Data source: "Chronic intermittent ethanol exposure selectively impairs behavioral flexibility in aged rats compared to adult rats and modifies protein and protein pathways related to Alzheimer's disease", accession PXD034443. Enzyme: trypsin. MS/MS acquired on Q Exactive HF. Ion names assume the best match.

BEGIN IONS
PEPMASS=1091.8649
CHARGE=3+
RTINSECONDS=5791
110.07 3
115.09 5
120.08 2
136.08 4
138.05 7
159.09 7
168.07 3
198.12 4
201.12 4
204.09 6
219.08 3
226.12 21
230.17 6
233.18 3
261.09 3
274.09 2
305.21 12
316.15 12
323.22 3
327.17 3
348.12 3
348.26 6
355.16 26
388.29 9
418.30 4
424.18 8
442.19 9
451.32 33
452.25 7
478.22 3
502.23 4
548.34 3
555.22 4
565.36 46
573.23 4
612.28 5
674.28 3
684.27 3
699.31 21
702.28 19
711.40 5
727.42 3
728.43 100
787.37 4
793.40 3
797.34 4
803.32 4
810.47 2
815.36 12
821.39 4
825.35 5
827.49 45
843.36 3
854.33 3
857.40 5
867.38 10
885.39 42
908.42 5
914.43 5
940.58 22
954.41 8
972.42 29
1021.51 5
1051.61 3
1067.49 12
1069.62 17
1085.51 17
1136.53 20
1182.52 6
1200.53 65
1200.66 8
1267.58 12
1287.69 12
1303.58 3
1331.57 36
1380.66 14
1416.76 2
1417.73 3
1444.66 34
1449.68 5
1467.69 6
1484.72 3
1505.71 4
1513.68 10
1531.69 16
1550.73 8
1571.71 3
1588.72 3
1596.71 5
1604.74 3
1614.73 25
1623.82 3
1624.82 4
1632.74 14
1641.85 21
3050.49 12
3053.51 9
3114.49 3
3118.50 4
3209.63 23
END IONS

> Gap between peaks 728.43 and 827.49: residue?
That is a gap of 99.06, so it matches valine (V) (residue mass 99.07).

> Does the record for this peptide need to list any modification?
Reportable modification: yes; a TMTpro tag on the N-terminus, oxidation on M1, carbamidomethylation on C2 and a TMTpro tag on K22.

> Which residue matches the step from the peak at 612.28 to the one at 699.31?
The gap is 87.03, which matches serine (S), residue mass 87.03.

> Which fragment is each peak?
y1 +K(+304.21) (451.32); y2 +N (565.36); y3 +Y (728.43); y4 +V (827.49); y5 +L (940.58); y6 +E (1069.62); y7 +M (1200.66); y8 +S (1287.69); y11 +PQE (1641.85); b1 +(+304.21)-M(+15.99) (452.25); b2 +C(+57.02) (612.28); b3 +S (699.31); b4 +W (885.39); b5 +S (972.42); b6 +L (1085.51); b7 +D (1200.53); b8 +M (1331.57); b9 +L (1444.66); b10 +S (1531.69); b11 +T (1632.74); y2-NH3 (548.34); y3-NH3 (711.40); y4-NH3 (810.47); y6-H2O (1051.61); y11-H2O (1623.82); y11-NH3 (1624.82); b4-CH4SO (821.39); b4-H2O (867.38); b5-CH4SO (908.42); b5-H2O (954.41); b6-CH4SO (1021.51); b6-H2O (1067.49); b7-CH4SO (1136.53); b7-H2O (1182.52); b8-CH4SO (1267.58); b9-CH4SO (1380.66); b10-CH4SO (1467.69); b10-H2O (1513.68); b11-H2O (1614.73); a4 (857.40); a8 (1303.58); a11 (1604.74); internal PQ-CO (198.12); internal SL (201.12); internal SM (219.08); internal PQ (226.12); internal ME (261.09); internal SLD (316.15); internal TPQ (327.17); internal ESM (348.12); internal PQE (355.16); internal PQES (442.19); internal WSLD (502.23); internal PQESM (573.23); internal PQESME (702.28); Y immonium (136.08); W immonium (159.09); intact tag (305.21)

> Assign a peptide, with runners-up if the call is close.
(+304.21)-M(+15.99)C(+57.02)SWSLDMLSTPQESMELVYNK(+304.21) [99%]

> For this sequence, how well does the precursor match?
Compared with the calculated m/z (1091.8647), the error amounts to +0.2 ppm.